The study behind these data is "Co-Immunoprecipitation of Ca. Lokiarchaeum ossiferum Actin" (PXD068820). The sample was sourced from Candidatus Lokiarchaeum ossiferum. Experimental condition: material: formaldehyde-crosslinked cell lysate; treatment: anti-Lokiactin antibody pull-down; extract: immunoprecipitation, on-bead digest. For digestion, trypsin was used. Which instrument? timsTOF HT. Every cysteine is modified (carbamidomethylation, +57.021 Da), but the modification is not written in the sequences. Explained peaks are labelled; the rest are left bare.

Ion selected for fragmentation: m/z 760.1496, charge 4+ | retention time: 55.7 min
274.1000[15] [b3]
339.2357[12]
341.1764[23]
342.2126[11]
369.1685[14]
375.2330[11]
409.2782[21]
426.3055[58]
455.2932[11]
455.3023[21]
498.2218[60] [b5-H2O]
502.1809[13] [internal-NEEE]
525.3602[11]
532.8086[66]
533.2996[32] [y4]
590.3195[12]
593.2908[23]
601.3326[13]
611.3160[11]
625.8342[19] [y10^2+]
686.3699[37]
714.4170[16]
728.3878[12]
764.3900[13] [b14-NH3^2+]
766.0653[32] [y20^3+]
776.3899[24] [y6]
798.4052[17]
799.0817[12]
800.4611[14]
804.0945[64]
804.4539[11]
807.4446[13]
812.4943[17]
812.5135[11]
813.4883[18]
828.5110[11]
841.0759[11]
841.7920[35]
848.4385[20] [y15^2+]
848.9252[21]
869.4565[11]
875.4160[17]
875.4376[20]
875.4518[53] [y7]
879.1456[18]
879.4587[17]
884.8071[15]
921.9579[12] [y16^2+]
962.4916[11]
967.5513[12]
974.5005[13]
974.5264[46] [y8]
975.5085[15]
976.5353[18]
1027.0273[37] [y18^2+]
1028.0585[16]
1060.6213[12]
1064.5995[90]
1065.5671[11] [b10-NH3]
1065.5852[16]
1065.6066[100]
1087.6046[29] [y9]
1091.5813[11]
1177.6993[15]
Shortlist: {"EGSLELIDKPIFTTGDAYLVVNEEEKK": "fairly confident"}
Chemical formula: C136H217N31O47
Intensity explained: 28%
Protein match: Gelsolin-like domain-containing protein (NEF87_004102, A0ABY6HY72)
Taxon: Candidatus Lokiarchaeum
Precursor neutral mass: 3036.569 Da
Residues the ladder does not order: E1-S3, L4-I7, D8-K9, P10-I11, T13-A17, N22-E23, E24-K27